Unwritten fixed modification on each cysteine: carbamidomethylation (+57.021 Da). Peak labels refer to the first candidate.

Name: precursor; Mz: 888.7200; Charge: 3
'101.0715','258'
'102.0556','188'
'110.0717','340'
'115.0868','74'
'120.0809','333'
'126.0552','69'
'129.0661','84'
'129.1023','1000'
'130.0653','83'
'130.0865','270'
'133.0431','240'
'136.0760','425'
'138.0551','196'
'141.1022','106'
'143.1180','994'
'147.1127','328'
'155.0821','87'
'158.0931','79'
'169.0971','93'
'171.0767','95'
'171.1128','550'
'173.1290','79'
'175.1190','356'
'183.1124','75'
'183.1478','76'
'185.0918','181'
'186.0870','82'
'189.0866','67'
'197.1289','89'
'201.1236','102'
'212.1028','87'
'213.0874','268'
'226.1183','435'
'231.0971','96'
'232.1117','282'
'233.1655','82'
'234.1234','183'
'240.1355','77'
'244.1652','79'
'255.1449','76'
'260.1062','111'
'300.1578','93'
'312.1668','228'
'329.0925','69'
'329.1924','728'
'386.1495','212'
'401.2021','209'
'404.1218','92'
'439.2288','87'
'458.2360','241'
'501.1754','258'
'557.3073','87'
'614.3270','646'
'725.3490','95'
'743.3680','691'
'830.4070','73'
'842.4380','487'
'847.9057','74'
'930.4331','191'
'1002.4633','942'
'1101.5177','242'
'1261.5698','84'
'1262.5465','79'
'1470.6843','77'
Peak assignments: a2 = 143.12; y9 = 1002.46; y3 = 329.19; y7 = 743.37; y6 = 614.33; b2 = 171.11; y8 = 842.44; PQ internal = 226.12; y1 = 175.12; CV-CO internal = 232.11; ET-H2O internal = 213.09; Q immonium = 101.07; PQCD internal = 501.18; y4 = 458.24; C(cam) immonium = 133.04; y3-NH3 = 312.17; PQC internal = 386.15; b4 = 401.20; E immonium = 102.06; CV internal = 260.11; ET internal = 231.10; y7-H2O = 725.35; ST-H2O internal = 171.08; b3 = 300.16; QCD internal = 404.12; GP internal = 155.08; y5 = 557.31; y11 = 1261.57; GQ internal = 186.09; y1-NH3 = 158.09; y2-NH3 = 255.14; ST internal = 189.09
Likeliest peptide: GIETPQCDQSTGQCVCVEGVEGPR selected as M+1
Estimated confidence: 70%
Alternatives: GIETPQCDQSTGQ(deam)CVCVEGVEGPR - 5%; GIETPQCDQ(deam)STGQCVCVEGVEGPR - 5%; GIETPQ(deam)CDQSTGQCVCVEGVEGPR - 5%
Protein match: Laminin subunit beta-1 (LAMB1, P07942)
Residues: 1138-1161
Observed mass: 2663.138 Da (M+1 peak)

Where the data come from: Biological source: Homo sapiens. Sample conditions: strain: HUVEC (primary human umbilical vein endothelial cells); material: endothelial cells; treatment: interleukin 1-beta; extract: cytoplasmic fraction; method: Q Exactive, data-dependent acquisition, label-free. The enzyme used for digestion was trypsin. The spectra were recorded with HCD fragmentation.